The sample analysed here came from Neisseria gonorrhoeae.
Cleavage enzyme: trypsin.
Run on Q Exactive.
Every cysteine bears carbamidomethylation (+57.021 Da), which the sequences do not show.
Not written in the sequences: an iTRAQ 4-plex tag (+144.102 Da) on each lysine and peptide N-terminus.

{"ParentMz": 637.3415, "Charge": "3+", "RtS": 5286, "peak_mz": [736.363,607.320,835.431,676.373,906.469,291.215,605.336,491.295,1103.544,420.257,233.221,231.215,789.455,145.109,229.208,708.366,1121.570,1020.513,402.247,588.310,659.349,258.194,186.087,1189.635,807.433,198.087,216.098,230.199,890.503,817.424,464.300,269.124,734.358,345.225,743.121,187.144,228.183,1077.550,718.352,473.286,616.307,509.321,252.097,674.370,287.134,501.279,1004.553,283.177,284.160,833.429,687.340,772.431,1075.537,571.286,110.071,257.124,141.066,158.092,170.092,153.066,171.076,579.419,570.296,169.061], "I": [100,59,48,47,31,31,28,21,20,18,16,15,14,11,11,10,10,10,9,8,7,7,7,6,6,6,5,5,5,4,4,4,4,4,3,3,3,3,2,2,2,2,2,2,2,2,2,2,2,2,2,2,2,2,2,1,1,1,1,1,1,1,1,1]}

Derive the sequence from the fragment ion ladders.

The precursor sits at m/z 637.3415 with charge 3+, so the neutral mass is 1909.003 Da.

y ladder, starting at 19.018 for water plus a proton, read from the C-terminus:
y1 291.215: +272.197 = K(+144.10)
y2 420.257: +129.042 = E
y3 491.295: +71.038 = A
y4 605.336: +114.041 = N
y5 676.373: +71.037 = A
y6 789.455: +113.082 = L/I
y7 890.503: +101.048 = T
y8 1004.553: +114.050 = N
From the last y ion to the intact peptide (MH+): 905.46 = an unread stretch

From a start of one proton (1.007), the b ions read from the N-terminal end:
b1 258.194: +257.187 = L/I with the terminal +144.10
b2 345.225: +87.031 = S
b4 607.320: +262.095 = a gap consistent with D + F, or M + M
b5 736.363: +129.043 = E
b6 835.431: +99.068 = V
b7 906.469: +71.038 = A
b8 1020.513: +114.044 = N

The steps fix LS(262.095 Da)EVANTLANAEK, where a mass stands for residues that they leave open. L is written for L/I.

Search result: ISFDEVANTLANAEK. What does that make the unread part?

The gap of 262.095 is FD, calculated 262.095.
Calculated mass 1909.004 Da; observed 1909.003 Da.

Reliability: very high, 99%
Assignments: 145.109 cleaved tag; 158.092 internal AN-CO; 186.087 internal AN; 198.087 internal NT-H2O; 216.098 internal NT; 230.199 a1; 257.124 internal ANA; 258.194 b1; 269.124 internal ANT-H2O; 287.134 internal ANT; 291.215 y1; 345.225 b2; 402.247 y2-H2O; 420.257 y2; 464.300 a3; 473.286 y3-H2O; 491.295 y3; 588.310 y4-NH3; 605.336 y4; 607.320 b4; 659.349 y5-NH3; 676.373 y5; 708.366 a5; 718.352 b5-H2O; 736.363 b5; 772.431 y6-NH3; 789.455 y6; 807.433 a6; 817.424 b6-H2O; 835.431 b6; 890.503 y7; 906.469 b7; 1004.553 y8; 1020.513 b8; 1103.544 b9-H2O